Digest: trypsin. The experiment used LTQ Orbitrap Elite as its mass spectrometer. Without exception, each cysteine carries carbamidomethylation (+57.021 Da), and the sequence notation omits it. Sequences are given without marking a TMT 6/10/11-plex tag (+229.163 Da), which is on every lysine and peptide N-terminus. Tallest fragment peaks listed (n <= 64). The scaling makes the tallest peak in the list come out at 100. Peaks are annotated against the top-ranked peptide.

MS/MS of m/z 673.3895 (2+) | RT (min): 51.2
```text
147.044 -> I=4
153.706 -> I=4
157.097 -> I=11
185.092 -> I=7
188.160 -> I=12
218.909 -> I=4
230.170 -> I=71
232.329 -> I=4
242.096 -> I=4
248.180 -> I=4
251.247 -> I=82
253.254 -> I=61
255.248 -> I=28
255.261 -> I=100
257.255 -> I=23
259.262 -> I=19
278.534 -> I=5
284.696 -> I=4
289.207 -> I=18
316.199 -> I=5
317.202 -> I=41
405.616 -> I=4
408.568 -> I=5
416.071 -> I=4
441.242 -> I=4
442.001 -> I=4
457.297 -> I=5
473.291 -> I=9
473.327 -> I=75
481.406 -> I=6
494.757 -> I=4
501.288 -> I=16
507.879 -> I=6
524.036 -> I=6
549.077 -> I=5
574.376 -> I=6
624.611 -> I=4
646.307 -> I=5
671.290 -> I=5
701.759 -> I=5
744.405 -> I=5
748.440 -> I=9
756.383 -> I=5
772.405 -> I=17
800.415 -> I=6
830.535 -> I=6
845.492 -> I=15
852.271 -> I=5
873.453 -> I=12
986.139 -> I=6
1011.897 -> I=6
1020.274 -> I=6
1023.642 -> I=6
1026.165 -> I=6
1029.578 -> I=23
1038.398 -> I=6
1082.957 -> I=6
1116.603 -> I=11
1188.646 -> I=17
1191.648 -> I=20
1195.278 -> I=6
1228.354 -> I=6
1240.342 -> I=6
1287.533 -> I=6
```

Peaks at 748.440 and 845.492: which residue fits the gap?
The match is proline (P): gap 97.052, residue mass 97.053.

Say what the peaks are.
473.327 y2 +PK | 574.376 y3 +T | 748.440 y5 +SS | 845.492 y6 +P | 1029.578 y8 +PS | 317.202 b1 +S | 501.288 b3 +PS | 772.405 b6 +PSS | 873.453 b7 +T | 289.207 a1 | 473.291 a3 | 744.405 a6 | 230.170 tag ion

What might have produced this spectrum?
* SPSPSSTPK, probability 98%

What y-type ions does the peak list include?
y2, y3, y5, y6 and y8.

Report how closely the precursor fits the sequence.
The calculated m/z is 673.3900, so the error is -0.8 ppm.

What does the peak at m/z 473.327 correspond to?
That peak, m/z 473.327, is y2: the last 2 residues (PK), charge 1+.

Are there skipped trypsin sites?
Missed cleavages: none.